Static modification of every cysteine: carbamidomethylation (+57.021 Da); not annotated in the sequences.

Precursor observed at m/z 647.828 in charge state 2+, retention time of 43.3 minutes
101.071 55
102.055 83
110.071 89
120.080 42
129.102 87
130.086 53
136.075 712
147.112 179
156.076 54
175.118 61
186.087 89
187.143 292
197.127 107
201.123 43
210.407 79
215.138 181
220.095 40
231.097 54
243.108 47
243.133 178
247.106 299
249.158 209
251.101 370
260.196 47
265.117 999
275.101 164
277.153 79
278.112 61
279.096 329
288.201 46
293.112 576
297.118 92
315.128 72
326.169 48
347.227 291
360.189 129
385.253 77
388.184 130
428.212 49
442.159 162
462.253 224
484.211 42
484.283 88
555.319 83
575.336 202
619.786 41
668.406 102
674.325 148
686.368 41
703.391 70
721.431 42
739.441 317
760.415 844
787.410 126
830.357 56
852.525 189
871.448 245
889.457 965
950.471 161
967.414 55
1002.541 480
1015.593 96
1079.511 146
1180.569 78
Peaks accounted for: y1 +K = 147.112 | y2 +L = 260.196 | y3 +S = 347.227 | y4 +D = 462.253 | y5 +L = 575.336 | y6 +Q = 703.391 | y7 +G = 760.415 | y8 +E = 889.457 | y9 +I = 1002.541 | b2 +EY = 293.112 | y1-H2O = 129.102 | y1-NH3 = 130.086 | y6-NH3 = 686.368 | y8-H2O = 871.448 | b2-H2O = 275.101 | b3-H2O = 388.184 | a1 = 102.055 | a2 = 265.117 | int GQ = 186.087 | int SL = 201.123 | int IE-CO = 215.138 | int IE = 243.133 | int YI-CO = 249.158 | int YI = 277.153 | int EGQ-H2O = 297.118 | int EGQ = 315.128 | int IEGQ = 428.212 | immonium Q = 101.071 | immonium Y = 136.075
Call: EYIEGQLDSLK [99%]
Formula: C57H91N13O21
Calculated mass: 1293.6452 Da
Share of listed intensity explained: 64%
Bond coverage: 9 of 10
Observed mass: 1293.641 Da
Residues the ladder does not order: E1-Y2

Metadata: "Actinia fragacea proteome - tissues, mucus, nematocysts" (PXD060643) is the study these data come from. Origin (species): Actinia fragacea. The peptides come from proteins digested with trypsin. MS/MS on Q Exactive HF, fragmentation by HCD.